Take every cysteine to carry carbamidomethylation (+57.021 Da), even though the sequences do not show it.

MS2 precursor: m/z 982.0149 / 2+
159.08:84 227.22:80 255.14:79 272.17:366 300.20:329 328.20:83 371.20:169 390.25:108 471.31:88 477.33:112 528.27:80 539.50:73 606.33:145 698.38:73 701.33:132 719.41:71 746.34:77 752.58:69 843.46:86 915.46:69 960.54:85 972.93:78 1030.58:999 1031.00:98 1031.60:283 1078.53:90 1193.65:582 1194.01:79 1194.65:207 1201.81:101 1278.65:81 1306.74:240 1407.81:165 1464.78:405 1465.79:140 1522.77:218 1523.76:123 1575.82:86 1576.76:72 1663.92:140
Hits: {"WLAQGTLYPDVIESGVSK": 0.99}
Calculated monoisotopic mass: 1962.0098 Da | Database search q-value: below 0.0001 | From protein: GMP synthase [glutamine-hydrolyzing] (guaA, A9A5Z1) | Residues: 314-331 | Measured neutral mass: 1962.015 Da
Ions assigned:
272.17	a2
300.20	b2
371.20	b3
390.25	y4
471.31	a4
477.33	y5
528.27	a5
539.50	b5-NH3
606.33	y6
701.33	y7-H2O
719.41	y7
752.58	b7-H2O
972.93	p-H2O(2+)
1030.58	y10
1193.65	y11
1306.74	y12
1407.81	y13
1464.78	y14
1465.79	y14 M+1
1575.82	y15-NH3
1576.76	y15-NH3 M+1
1663.92	y16

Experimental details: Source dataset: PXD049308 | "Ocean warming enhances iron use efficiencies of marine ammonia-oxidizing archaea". Origin (species): Nitrosopumilus maritimus SCM1. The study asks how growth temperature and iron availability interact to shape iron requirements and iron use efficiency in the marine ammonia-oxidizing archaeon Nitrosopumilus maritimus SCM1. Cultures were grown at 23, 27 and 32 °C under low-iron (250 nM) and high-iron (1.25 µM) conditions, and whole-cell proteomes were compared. Enzyme: trypsin. The peptides were measured on Orbitrap Fusion. Expect fragment mass errors of up to 0.5 m/z.